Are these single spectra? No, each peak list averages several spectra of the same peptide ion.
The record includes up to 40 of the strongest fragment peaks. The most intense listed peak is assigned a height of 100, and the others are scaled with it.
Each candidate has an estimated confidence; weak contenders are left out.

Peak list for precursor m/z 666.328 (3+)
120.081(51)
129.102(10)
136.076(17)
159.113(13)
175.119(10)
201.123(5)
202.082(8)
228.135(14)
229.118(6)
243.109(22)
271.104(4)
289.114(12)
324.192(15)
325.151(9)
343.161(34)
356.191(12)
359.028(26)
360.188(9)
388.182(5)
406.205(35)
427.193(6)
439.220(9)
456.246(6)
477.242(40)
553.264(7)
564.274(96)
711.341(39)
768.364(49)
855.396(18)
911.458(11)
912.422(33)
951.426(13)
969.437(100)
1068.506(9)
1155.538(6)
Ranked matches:
* SSGGVGLGGGLSVGGSGFSASSGR [firm]
Modifications: none
Molecular formula: C81H133N27O32
Calculated monoisotopic mass: 1995.9610 Da
Intensity explained: 75%
Cleavages seen: 13 of 23
Residues whose order the peaks leave open: S1-G4, G6-L11, S21-G23
Peaks accounted for: immonium F (120.081), y(1) (175.119), int. LS (201.123), int. SGG (202.082), int. GLG (228.135), b(4)-H2O (271.104), b(4) (289.114), a(5) (360.188), b(5) (388.182), y(4) (406.205), b(6)-H2O (427.193), y(5) (477.242), y(6) (564.274), y(7) (711.341), y(8) (768.364), y(9) (855.396), b(12)-H2O (911.458), y(10) (912.422), y(11)-H2O (951.426), y(11) (969.437), y(12) (1068.506), y(13) (1155.538)

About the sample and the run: The sample is from Homo sapiens. Fragmentation: HCD.